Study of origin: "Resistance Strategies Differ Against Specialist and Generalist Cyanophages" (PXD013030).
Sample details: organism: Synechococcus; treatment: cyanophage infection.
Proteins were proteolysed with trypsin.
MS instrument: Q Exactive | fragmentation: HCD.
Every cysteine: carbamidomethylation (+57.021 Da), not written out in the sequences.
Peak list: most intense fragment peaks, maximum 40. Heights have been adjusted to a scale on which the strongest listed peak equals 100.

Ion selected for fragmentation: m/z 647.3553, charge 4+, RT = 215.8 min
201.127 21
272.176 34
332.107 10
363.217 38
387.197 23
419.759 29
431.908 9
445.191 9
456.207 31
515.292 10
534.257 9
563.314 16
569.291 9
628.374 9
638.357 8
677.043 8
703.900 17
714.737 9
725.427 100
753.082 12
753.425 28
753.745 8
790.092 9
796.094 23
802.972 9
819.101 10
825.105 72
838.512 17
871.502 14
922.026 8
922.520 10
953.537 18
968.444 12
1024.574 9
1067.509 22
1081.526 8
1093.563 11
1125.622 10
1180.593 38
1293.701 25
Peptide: ISEDLWTHVVLPATADLPLKPDR
Posterior probability: 0.99
Could also be: -
PTMs: none; Molecular formula: C118H188N30O35; Monoisotopic mass: 2585.3853 Da; Share of listed intensity explained: 79%; Bonds covered: 19 of 22; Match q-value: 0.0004; Measured neutral mass: 2585.392 Da; Residues the ladder does not order: P12-A13, P21-R23
Identified fragments: 387.197 = y3; 515.292 = y4; 628.374 = y5; 725.427 = y6; 363.217 = y6++; 838.512 = y7; 419.759 = y7++; 953.537 = y8; 1024.574 = y9; 1125.622 = y10; 563.314 = y10++; 431.908 = y12+++; 703.900 = y13++; 802.972 = y15++; 871.502 = y16++; 922.026 = y17++; 677.043 = y18+++; 714.737 = y19+++; 753.082 = y20+++; 796.094 = y21+++; 825.105 = y22+++; 445.191 = b4; 1081.526 = b9; 1180.593 = b10; 638.357 = y12-H2O++; 1293.701 = precursor++; 332.107 = int SED; 456.207 = int PATAD; 569.291 = int PATADL; 922.520 = y17++ isotope